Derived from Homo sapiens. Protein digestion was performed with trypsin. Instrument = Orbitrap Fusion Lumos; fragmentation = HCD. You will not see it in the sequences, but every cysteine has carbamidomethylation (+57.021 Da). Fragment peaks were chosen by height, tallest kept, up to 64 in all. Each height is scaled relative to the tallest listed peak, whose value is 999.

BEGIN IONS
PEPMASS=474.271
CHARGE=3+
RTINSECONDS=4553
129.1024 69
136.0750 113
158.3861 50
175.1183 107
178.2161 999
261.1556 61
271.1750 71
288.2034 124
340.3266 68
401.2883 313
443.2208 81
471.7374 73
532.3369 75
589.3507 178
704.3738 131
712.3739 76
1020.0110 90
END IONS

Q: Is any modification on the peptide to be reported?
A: Yes. To be listed: a diglycine remnant of ubiquitin on K2.

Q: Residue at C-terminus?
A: Arginine (R).

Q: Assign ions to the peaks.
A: 175.1183 y1, 288.2034 y2, 401.2883 y3, 532.3369 y4, 589.3507 y5, 704.3738 y6, 271.1750 y2-NH3

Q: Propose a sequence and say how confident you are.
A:
1. IK[+114.0429]FLTDGMLLR [very strong, 99%]

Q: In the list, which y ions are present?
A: y1, y2, y3, y4, y5 and y6.

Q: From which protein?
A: ATP-dependent RNA helicase DHX33 (DHX33, Q9H6R0), residues 167 to 177.

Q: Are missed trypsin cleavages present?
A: No missed cleavages.

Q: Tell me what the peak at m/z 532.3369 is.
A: The peak at m/z 532.3369 is the ion y4, which here means the last 4 residues (MLLR), charge 1+.